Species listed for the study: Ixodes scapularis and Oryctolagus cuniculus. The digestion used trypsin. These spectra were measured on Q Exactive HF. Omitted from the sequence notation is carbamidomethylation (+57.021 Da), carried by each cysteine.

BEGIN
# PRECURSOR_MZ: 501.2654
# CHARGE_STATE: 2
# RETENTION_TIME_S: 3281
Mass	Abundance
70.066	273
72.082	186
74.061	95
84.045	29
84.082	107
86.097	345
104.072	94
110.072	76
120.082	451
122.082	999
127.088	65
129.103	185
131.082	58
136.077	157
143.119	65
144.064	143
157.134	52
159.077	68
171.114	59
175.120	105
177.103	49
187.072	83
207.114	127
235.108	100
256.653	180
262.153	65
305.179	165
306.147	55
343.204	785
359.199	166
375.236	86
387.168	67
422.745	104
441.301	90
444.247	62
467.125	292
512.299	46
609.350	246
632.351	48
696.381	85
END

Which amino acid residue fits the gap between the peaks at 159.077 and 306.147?
The spacing comes out at 147.070. That corresponds to phenylalanine (F), residue mass 147.068.

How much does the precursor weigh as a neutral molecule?
The value is 1000.516 Da, the product of (m/z − 1.00728) and 2.

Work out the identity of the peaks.
imm P at 70.066 | a1 at 74.061 | imm L/I at 86.097 | imm H at 110.072 | imm F at 120.082 | a2 at 131.082 | b2 at 159.077 | y1 at 175.120 | y4++ at 256.653 | y2 at 262.153 | y5++ at 305.179 | b3 at 306.147 | y3 at 375.236 | y4 at 512.299 | y5 at 609.350 | y6 at 696.381

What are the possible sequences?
{"TGFSPHLSR": "secure, 99%"}

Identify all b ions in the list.
b2 and b3.

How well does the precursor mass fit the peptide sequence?
From the calculated m/z, 501.2618, an error of +7.2 ppm follows.

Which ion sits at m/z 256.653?
m/z 256.653 is due to y4++, that is, the last 4 residues (HLSR), charge 2+.